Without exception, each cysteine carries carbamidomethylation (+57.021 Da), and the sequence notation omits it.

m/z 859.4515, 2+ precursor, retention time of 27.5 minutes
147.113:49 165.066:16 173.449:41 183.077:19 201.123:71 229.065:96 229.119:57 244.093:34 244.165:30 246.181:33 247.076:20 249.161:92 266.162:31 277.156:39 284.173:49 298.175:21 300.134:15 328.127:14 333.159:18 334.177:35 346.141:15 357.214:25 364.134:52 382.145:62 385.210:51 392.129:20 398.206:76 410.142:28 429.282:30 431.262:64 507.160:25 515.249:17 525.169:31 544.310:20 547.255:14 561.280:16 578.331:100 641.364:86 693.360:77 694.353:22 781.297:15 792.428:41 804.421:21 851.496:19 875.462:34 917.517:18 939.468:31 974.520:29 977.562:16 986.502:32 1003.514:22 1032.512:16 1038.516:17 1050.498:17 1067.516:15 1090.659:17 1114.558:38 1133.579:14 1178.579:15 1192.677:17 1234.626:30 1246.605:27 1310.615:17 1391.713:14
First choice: DIVGVTTDIYPN(+0.98)GKPK - highly likely, 95%
PTMs: deamidation on N12 | Elemental formula: C77H124N18O26 | Theoretical neutral mass: 1716.8934 Da | Explained intensity: 27% | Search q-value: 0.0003 | Protein: MORN repeat protein (HMPREF0397_0361, D5RAX6) | Protein positions: 276-291 | Measured neutral mass: 1716.888 Da
Fragment ions:
147.113 49 y_1
165.066 16 ?
173.449 41 ?
183.077 19 ?
201.123 71 a_2
229.065 96 ?
229.119 57 b_2
244.093 34 ?
244.165 30 y_2
246.181 33 ?
247.076 20 ?
249.161 92 ?
266.162 31 ?
277.156 39 ?
284.173 49 ?
298.175 21 ?
300.134 15 ?
328.127 14 ?
333.159 18 ?
334.177 35 ?
346.141 15 ?
357.214 25 a_4
364.134 52 ?
382.145 62 ?
385.210 51 b_4
392.129 20 ?
398.206 76 internal-PN(+0.98)GK
410.142 28 ?
429.282 30 y_4
431.262 64 ?
507.160 25 ?
515.249 17 ?
525.169 31 ?
544.310 20 y_5
547.255 14 ?
561.280 16 ?
578.331 100 ?
641.364 86 y_6
693.360 77 ?
694.353 22 ?
781.297 15 ?
792.428 41 ?
804.421 21 y_7
851.496 19 ?
875.462 34 ?
917.517 18 y_8
939.468 31 ?
974.520 29 ?
977.562 16 ?
986.502 32 ?
1003.514 22 ?
1032.512 16 ?
1038.516 17 ?
1050.498 17 ?
1067.516 15 ?
1090.659 17 ?
1114.558 38 ?
1133.579 14 y_10
1178.579 15 ?
1192.677 17 ?
1234.626 30 y_11
1246.605 27 ?
1310.615 17 ?
1391.713 14 ?

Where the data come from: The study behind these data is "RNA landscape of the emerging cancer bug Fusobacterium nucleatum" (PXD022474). The material is from Fusobacterium nucleatum subsp. nucleatum ATCC 23726. Conditions of this sample: strain: ATCC 23726. Protein cleavage by trypsin. The peptide ions were fragmented by HCD; the mass spectrometer was Orbitrap Fusion.